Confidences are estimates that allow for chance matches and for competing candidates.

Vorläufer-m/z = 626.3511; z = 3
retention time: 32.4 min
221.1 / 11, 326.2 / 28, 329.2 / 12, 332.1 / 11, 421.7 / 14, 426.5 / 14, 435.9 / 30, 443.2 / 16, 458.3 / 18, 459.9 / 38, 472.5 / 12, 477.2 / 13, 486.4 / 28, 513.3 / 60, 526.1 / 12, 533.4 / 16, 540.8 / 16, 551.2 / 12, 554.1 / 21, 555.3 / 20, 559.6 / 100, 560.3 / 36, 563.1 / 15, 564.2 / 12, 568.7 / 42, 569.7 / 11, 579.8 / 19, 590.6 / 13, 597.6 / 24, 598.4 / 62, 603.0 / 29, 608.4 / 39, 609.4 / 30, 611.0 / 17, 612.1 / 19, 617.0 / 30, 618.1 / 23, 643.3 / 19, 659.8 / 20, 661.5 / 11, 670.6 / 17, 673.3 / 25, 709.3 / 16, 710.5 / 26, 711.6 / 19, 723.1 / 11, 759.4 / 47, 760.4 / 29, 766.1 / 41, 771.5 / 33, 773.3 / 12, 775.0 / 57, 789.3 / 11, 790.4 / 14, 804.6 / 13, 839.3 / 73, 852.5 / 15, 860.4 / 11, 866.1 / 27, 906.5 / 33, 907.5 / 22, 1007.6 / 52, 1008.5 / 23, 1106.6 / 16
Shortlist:
  SLKEGQKVTFEAVQGQK: very strong
PTMs: none | Molecular formula: C82H137N23O27 | Monoisotopic mass: 1876.0054 Da | Precursor error: +13.9 ppm | Explained intensity: 43% | Cleavages seen: 10 of 16 | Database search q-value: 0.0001
Labelled peaks:
  559.6 b10++ or y15+++
  839.3 y15++
  775.0 y14++
  1007.6 y9
  759.4 y7
  771.5 b7
  906.5 y8
  435.9 b8++
  760.4 y7 iso1
  486.4 b9++
  866.1 b16++
  710.5 y13++
  1008.5 y9 iso1
  907.5 y8 iso1
  643.3 b6
  458.3 b4
  1106.6 y10
  443.2 y4-NH3
  852.5 b8-H2O
  477.2 b9-H2O++
  329.2 b3
  332.1 y3

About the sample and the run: Sample details: organism: Azotobacter chroococcum; strain: NCIMB 8003; material: cells. The peptides come from proteins digested with trypsin. Fragmentation was carried out by CID, with Orbitrap Fusion as the instrument. Fragments were measured at unit resolution, so match them within 0.5 m/z.